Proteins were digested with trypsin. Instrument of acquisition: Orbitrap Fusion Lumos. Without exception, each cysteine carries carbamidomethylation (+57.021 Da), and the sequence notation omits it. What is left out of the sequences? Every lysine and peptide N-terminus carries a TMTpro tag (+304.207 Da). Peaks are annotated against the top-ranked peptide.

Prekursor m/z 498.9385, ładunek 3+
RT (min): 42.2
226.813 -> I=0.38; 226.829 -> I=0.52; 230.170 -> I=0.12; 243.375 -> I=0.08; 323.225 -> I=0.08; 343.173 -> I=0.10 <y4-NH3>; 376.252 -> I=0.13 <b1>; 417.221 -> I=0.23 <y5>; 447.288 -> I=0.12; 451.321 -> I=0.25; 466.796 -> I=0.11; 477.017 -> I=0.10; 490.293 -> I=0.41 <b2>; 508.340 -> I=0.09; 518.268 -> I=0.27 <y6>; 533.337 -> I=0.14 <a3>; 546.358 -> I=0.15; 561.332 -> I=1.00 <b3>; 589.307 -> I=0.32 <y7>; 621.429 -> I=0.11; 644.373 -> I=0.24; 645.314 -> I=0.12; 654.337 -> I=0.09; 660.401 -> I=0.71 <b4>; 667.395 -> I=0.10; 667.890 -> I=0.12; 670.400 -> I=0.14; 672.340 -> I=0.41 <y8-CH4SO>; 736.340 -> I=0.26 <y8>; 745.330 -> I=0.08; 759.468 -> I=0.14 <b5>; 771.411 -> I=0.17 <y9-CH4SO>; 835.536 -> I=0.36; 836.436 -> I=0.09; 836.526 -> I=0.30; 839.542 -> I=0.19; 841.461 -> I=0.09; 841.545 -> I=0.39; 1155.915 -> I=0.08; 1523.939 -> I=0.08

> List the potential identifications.
ANAVVM[Oxidation]ATGGAGR
Assignment confidence: high
Next best: none

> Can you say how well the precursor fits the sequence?
Against the calculated m/z of 498.9388, the error is -0.6 ppm.

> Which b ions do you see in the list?
b1, b2, b3, b4 and b5.